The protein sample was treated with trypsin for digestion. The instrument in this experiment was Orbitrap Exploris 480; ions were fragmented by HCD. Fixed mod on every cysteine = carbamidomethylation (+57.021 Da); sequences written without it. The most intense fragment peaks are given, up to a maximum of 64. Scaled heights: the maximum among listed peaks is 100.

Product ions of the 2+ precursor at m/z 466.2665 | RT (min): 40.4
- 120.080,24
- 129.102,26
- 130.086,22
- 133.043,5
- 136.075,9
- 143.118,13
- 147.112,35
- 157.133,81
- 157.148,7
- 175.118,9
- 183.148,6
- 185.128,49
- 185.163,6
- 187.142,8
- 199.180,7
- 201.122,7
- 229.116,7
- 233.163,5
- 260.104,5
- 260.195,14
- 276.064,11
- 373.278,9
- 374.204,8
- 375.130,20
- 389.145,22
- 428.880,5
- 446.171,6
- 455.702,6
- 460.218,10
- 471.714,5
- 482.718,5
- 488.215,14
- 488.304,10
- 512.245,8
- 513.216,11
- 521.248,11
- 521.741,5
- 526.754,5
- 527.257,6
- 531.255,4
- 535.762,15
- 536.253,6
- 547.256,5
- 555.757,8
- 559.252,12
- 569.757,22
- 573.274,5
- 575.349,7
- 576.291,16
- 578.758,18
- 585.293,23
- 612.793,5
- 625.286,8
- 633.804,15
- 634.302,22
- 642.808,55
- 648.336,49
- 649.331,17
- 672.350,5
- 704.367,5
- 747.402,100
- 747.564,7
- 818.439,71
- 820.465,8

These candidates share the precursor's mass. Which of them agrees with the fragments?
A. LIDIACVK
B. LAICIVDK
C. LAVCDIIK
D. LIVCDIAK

C, that is, LAVCDIIK.

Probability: 99%
Annotated peaks:
- y_1, 147.112
- y_2, 260.195
- y_3, 373.278
- y_4, 488.304
- y_5, 648.336
- y_6, 747.402
- y_6^2+, 374.204
- y_7, 818.439
- b_2, 185.128
- b_5, 559.252
- y_1-H2O, 129.102
- y_1-NH3, 130.086
- a_2, 157.133
- a_5, 531.255
- DI-CO internal, 201.122
- DI internal, 229.116
- VC internal, 260.104
- CD internal, 276.064
- VCD internal, 375.130
- CDI internal, 389.145
- VCDI internal, 488.215
- Imm-C(cam), 133.043